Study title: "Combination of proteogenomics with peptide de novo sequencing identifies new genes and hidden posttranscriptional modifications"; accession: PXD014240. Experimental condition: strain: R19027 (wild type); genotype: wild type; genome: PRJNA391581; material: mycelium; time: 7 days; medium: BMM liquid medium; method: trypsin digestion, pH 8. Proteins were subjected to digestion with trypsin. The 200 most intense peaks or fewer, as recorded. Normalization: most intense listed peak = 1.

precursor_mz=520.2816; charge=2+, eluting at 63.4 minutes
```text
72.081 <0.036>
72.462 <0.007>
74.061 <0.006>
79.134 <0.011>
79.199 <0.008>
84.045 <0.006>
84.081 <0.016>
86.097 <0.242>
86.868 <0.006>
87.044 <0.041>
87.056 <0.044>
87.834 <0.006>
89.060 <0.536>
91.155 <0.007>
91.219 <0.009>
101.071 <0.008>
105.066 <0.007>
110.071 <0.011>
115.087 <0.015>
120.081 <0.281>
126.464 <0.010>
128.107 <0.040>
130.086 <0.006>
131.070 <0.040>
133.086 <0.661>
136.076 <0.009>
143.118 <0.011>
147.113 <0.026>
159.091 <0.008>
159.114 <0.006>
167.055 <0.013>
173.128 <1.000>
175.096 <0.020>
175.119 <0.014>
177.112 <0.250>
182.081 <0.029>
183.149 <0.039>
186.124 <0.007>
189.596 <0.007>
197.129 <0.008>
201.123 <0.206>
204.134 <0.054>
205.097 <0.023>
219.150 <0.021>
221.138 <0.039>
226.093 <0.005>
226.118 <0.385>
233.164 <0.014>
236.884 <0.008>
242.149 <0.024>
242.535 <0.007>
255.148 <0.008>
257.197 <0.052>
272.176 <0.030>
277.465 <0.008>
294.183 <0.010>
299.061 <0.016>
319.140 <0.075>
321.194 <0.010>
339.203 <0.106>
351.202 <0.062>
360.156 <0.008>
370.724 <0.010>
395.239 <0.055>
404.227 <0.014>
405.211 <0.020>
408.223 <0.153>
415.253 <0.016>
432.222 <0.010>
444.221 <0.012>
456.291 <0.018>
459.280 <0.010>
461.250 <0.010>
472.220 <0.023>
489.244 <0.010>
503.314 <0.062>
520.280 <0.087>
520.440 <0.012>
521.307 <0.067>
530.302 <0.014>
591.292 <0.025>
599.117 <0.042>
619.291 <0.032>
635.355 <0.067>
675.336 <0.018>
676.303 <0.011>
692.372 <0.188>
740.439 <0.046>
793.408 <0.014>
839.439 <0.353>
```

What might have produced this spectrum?
- SIFGNLGFGK, probability 99%

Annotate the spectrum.
- a2, 173.128
- y8, 839.439
- immonium F, 120.081
- immonium L/I, 86.097
- b2, 201.123
- y7, 692.372
- y4, 408.223
- prec^2, 520.280
- internal FGN, 319.140
- y6, 635.355
- y3, 351.202
- y2, 204.134
- immonium N, 87.056
- y1, 147.113
- internal FG, 205.097
- b4, 405.211
- immonium K-NH3, 84.081
- internal IFGN, 432.222
- y2-H2O, 186.124
- y1-NH3, 130.086

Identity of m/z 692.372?
The peak at m/z 692.372 is y7: the last 7 residues (GNLGFGK), charge 1+.